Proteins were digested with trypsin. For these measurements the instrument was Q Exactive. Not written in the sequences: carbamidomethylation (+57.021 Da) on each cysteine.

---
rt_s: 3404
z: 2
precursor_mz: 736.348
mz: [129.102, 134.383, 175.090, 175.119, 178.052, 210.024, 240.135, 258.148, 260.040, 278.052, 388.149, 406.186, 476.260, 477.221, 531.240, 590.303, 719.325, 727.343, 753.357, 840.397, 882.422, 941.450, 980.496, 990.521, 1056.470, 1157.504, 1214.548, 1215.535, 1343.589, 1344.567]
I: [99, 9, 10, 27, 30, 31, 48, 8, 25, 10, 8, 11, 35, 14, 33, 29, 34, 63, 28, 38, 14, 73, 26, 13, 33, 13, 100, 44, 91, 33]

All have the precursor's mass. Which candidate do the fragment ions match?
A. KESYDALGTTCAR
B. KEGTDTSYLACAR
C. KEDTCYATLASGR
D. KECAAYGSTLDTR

KEGTDTSYLACAR (B). Matching b and y ions: 5 for A, 14 for B, 4 for C and 4 for D.

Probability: 0.99
Identified fragments: 175.12 = y1, 240.14 = b2-H2O, 258.15 = b2, 406.19 = y3, 477.22 = y4, 531.24 = b5, 590.30 = y5, 719.33 = b7, 727.34 = prec-H2O^2, 753.36 = y6, 840.40 = y7, 941.45 = y8, 1056.47 = y9, 1157.50 = y10, 1214.55 = y11, 1343.59 = y12